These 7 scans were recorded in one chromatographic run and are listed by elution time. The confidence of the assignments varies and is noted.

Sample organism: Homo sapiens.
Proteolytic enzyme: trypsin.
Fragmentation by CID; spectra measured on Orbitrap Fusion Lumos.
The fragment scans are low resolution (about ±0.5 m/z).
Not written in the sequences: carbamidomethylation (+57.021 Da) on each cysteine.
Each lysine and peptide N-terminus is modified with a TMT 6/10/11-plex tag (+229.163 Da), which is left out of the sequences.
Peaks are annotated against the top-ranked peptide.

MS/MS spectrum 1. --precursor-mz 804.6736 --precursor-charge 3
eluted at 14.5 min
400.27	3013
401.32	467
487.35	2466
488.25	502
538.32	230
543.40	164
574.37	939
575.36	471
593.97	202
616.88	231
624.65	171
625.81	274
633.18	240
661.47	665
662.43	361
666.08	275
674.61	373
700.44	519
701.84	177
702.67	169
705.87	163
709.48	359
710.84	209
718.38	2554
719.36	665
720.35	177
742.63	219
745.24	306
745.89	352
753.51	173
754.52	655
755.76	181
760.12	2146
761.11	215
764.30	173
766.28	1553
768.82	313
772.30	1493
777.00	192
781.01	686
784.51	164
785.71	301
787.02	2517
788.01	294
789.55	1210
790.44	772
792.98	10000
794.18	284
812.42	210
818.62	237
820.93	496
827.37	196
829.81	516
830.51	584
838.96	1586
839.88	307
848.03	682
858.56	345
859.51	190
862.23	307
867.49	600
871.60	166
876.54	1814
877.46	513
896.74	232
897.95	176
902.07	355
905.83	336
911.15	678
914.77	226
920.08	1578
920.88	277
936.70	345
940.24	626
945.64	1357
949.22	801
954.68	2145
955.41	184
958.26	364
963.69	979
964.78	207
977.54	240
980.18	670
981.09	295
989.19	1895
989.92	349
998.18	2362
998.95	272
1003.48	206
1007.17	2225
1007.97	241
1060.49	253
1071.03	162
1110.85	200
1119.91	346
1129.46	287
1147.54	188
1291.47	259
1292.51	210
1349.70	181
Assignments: none made
Proposed sequence: no peptide assigned
Measured neutral mass: 2410.999 Da

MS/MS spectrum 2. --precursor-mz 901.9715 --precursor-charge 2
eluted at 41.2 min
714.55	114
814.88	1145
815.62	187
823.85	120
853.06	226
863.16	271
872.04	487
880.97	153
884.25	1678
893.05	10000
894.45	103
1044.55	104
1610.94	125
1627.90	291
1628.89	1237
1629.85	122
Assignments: b12+ at 1627.90, b12++ at 814.88
Proposed sequence: RAQEEAERLEADR selected as M+1 (confidence 0.50)
Measured neutral mass: 1801.928 Da (M+1 peak)

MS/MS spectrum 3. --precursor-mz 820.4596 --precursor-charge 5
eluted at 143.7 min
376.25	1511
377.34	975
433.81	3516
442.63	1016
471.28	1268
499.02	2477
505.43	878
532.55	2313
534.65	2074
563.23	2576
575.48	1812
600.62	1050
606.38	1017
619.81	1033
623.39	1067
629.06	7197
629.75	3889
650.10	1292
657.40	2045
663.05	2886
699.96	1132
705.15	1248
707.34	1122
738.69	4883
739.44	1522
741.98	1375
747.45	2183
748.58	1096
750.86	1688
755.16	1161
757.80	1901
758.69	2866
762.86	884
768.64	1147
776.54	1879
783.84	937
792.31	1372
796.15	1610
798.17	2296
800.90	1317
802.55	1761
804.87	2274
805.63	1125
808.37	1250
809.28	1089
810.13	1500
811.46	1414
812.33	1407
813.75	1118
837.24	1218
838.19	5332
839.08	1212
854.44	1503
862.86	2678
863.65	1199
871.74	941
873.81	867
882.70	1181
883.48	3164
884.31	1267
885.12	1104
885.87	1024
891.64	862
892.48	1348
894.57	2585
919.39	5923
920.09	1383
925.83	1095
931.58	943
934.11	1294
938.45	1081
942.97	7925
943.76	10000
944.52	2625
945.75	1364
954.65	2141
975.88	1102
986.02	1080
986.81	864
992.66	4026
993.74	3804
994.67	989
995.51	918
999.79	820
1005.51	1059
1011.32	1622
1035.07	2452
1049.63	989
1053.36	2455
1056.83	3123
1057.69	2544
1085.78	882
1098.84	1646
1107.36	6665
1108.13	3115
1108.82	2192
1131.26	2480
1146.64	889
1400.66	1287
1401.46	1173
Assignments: y1+ +K at 376.25, y2+ +E at 505.43, y10++ at 838.19, y12++ +PI at 942.97, y15++ +FQT at 1131.26, b6+ at 883.48, b11++ at 798.17, b13++ +EL at 919.39, b14++ +F at 992.66, b15++ +Q at 1056.83, b16++ +T at 1107.36, b8-H2O+ at 1049.63, b6+ iso1 at 884.31
Proposed sequence: AQPLEDLAGLKELFQTPICTDKPTTHEK selected as M+1 (confidence 0.95); or AQ[Deamidated]PLEDLAGLKELFQTPICTDKPTTHEK (confidence 0.05)
The extra dalton could be deamidation or an isotope peak.
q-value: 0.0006
Measured neutral mass: 4097.262 Da (M+1 peak)
Order not fixed by the main ion series: A1-D6, L7-K11, E12-L13, P17-I18, C19-H26

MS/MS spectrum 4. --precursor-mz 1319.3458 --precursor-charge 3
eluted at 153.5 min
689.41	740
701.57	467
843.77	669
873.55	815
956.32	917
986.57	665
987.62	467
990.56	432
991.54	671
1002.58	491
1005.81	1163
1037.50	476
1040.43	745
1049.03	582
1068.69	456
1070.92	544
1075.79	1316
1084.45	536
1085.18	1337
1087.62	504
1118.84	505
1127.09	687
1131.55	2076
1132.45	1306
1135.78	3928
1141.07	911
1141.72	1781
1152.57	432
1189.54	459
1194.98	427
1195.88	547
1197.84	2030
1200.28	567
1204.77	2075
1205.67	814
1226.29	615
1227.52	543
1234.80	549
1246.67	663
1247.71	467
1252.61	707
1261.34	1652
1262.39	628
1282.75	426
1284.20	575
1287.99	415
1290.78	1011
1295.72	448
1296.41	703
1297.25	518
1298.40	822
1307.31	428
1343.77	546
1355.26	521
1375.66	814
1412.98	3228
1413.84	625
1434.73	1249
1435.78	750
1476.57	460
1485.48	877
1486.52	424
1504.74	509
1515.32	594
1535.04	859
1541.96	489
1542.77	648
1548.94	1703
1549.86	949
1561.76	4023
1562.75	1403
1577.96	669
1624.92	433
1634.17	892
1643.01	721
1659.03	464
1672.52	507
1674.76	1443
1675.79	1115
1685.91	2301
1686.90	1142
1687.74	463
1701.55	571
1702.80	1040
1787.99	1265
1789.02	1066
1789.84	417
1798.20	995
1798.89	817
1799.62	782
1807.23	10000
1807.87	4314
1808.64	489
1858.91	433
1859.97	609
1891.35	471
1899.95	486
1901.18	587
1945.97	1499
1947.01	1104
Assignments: y5+ at 689.41, y7+ +AL at 873.55, y8+ +E at 1002.58, y9+ +E at 1131.55, y10+ +D at 1246.67, y11+ +E at 1375.66, y12+ +E at 1504.74, y13+ +G at 1561.76, y14+ +L at 1674.76, y15+ +L at 1787.99, y16+ +A at 1858.91, y17+ +S at 1945.97, y20++ +PQV at 1135.78, y26++ at 1485.48, y27++ +V at 1535.04, y29++ +FW at 1701.55, y31++ +PN at 1807.23, b4+ at 701.57, b6+ +WV at 986.57, b7+ +T at 1087.62, b11+ at 1548.94, b12+ +H at 1685.91, b14++ +PQ at 956.32, b15++ +V at 1005.81, b16++ +S at 1049.03, b18++ +AL at 1141.07, b19++ +L at 1197.84, b20++ +G at 1226.29, b21++ +E at 1290.78, b22++ +E at 1355.26, b23++ +D at 1412.98, b25++ +EE at 1541.96, b27++ +AL at 1634.17, b28++ +H at 1702.80, b17-H2O++ at 1075.79, y22++ or b31+++ at 1261.34, b10+ or y25++ at 1434.73, b6+ iso1 at 987.62, y9+ iso1 at 1132.45, y10+ iso1 at 1247.71, b11+ iso1 at 1549.86, y13+ iso1 at 1562.75, y14+ iso1 at 1675.79, b12+ iso1 at 1686.90, y15+ iso1 at 1789.02, y16+ iso1 at 1859.97, y17+ iso1 at 1947.01
Proposed sequence: IPNFWVTTFVNHPQVSALLGEEDEEALHYLTR selected as M+1 (confidence 0.95)
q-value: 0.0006
Measured neutral mass: 3955.016 Da (M+1 peak)
Order not fixed by the main ion series: P2-N3, T8-N11, P13-Q14, A26-L27, Y29-R32

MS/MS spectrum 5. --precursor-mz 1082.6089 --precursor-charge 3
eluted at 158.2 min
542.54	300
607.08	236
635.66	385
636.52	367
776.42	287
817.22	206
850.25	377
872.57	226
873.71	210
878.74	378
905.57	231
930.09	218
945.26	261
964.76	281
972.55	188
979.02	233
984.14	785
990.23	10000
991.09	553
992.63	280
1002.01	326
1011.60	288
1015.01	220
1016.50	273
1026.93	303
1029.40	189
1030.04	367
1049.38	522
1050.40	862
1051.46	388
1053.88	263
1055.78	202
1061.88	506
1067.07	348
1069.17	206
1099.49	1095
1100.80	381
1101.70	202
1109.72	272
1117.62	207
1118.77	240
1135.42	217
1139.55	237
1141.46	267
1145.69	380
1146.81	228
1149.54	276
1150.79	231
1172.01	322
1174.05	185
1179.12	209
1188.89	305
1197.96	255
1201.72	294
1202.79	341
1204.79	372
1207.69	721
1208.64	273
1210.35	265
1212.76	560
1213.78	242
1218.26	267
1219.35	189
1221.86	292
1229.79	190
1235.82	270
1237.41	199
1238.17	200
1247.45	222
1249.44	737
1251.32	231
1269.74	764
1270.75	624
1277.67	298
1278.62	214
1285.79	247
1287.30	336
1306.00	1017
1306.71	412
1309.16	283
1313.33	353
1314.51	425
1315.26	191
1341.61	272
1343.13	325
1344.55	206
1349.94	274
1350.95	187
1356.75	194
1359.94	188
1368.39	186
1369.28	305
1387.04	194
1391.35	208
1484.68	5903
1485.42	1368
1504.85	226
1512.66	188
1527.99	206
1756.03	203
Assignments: y7+ at 1050.40, y8+ +V at 1149.54, b8+ at 1099.49, b10+ +GI at 1269.74, b24++ at 1306.00, b25++ +K at 1484.68, y7+ iso1 at 1051.46, b10+ iso1 at 1270.75
Proposed sequence: TITDVINIGIGGSDLGPLMVTEALKPY (confidence 0.70)
Measured neutral mass: 3244.805 Da

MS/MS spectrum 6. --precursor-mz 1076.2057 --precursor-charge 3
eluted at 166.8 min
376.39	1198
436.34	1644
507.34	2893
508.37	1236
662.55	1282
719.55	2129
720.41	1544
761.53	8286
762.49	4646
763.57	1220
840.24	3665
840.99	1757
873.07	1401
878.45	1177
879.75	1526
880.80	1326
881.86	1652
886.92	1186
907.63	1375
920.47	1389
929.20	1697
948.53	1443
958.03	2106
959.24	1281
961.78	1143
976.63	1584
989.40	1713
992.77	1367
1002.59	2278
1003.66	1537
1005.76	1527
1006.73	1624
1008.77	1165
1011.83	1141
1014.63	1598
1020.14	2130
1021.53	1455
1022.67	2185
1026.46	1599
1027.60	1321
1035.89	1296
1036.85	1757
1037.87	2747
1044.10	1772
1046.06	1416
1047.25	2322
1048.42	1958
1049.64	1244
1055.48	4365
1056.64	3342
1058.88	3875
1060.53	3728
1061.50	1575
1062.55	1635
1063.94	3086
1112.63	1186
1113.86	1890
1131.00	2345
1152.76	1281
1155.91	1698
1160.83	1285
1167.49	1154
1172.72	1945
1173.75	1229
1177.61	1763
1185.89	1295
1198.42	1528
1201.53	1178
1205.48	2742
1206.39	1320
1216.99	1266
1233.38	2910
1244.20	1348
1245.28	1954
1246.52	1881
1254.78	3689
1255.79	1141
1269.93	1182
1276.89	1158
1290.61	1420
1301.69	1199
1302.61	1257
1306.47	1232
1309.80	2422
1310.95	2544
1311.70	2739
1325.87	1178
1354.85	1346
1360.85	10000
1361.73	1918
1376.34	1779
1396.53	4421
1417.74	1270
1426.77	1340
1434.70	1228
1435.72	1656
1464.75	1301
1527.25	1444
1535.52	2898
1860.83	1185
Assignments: y4+ at 436.34, y5+ +A at 507.34, y7+ +LV at 719.55, y10+ +DEV at 1062.55, y11+ +N[Deamidated] at 1177.61, y13+ +EE at 1435.72, b4+ at 662.55, b5+ +V at 761.53, b11+ at 1417.74, b13++ +NF at 840.24, b19++ at 1205.48, b20++ +V at 1254.78, b22++ +LV at 1360.85, b23++ +A at 1396.53, y5+ iso1 at 508.37, b5+ iso1 at 762.49
Proposed sequence: ITAFVPNDGCLNFIEEN[Deamidated]DEVLVAGFGR (confidence 0.80)
Measured neutral mass: 3225.595 Da

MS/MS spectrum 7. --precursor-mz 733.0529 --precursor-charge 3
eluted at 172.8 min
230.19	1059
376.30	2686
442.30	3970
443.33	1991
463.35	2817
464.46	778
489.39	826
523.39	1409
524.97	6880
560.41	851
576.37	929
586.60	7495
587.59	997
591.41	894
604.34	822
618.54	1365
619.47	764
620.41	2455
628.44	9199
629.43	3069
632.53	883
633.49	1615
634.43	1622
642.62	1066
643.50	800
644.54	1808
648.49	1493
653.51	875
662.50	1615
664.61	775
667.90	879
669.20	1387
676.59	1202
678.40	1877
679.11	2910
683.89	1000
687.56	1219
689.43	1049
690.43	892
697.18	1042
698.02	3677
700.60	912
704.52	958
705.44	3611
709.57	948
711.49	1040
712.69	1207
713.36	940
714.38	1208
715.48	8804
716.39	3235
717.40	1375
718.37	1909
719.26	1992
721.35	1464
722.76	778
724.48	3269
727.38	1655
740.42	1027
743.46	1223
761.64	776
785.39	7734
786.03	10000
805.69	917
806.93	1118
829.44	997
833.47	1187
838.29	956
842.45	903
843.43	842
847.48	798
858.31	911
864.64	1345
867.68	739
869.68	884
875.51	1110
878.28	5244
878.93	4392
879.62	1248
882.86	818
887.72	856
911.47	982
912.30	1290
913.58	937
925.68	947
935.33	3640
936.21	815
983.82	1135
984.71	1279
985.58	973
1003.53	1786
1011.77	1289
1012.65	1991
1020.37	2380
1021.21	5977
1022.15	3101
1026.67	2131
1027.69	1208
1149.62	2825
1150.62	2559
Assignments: none made
Proposed sequence: unassigned
Measured neutral mass: 2196.137 Da